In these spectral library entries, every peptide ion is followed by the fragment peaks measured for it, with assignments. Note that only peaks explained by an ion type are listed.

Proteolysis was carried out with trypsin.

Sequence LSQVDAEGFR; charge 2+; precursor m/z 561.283
101.0707: 39 (Q immonium), 120.0807: 16 (F immonium), 173.1273: 16 (a2)
175.1188: 9 (y1), 183.1129: 12 (b2-H2O), 187.0720: 2 (int(DA))
201.1224: 11 (b2), 216.0981: 17 (int(SQ)), 228.1340: 3 (int(QV))
311.1714: 12 (b3-H2O), 322.1868: 2 (y2), 329.1819: 7 (b3)
362.1840: 4 (y3-NH3), 373.1362: 2 (int(DAEG)), 379.2097: 24 (y3)
508.2523: 17 (y4), 579.2895: 48 (y5), 694.3156: 100 (y6)
775.3729: 2 (y7-H2O), 793.3840: 91 (y7), 903.4315: 30 (y8-H2O)
904.4153: 18 (y8-NH3), 921.4432: 35 (y8), 990.4597: 11 (y9-H2O)
1008.4747: 43 (y9)
Certainty: 0.99

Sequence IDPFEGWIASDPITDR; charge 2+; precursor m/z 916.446
120.0806: 27 (F immonium), 159.0889: 14 (W immonium), 175.1189: 27 (y1)
201.1224: 15 (a2), 245.1288: 24 (int(PF)), 360.1544: 8 (int(DPF))
374.1716: 30 (int(PFE)), 431.1921: 12 (int(PFEG)), 489.1981: 7 (int(DPFE))
601.3320: 100 (y5), 617.2727: 21 (int(PFEGW)), 716.3564: 11 (y6)
803.3926: 36 (y7), 845.3768: 23 (b7), 874.4267: 83 (y8)
907.4448: 7 (prec-H2O++), 987.5110: 72 (y9), 1156.5626: 39 (y10-NH3)
1173.5862: 31 (y10), 1230.6099: 74 (y11), 1359.6538: 37 (y12)
1506.7314: 9 (y13), 1603.7758: 26 (y14)
Certainty: 0.99

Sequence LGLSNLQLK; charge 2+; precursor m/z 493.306
147.1099: 22 (y1), 171.1113: 29 (b2), 260.1944: 9 (y2)
315.1660: 9 (int(LSN)), 371.2317: 15 (b4), 388.2558: 11 (y3)
443.2259: 9 (int(SNLQ)), 485.2716: 9 (b5), 501.3409: 11 (y4)
615.3810: 20 (y5), 702.4139: 83 (y6), 709.3883: 5 (b7-NH3)
815.4974: 29 (y7), 872.5255: 100 (y8)
Certainty: 0.99

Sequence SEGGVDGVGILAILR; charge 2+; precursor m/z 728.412
175.1189: 23 (y1), 189.0872: 14 (a2), 288.2029: 23 (y2)
331.1254: 14 (b4), 585.4045: 20 (y5), 755.5095: 100 (y7)
854.5753: 14 (y8), 911.6042: 53 (y9), 1026.6323: 93 (y10)
1239.7465: 23 (y13)
Certainty: 0.99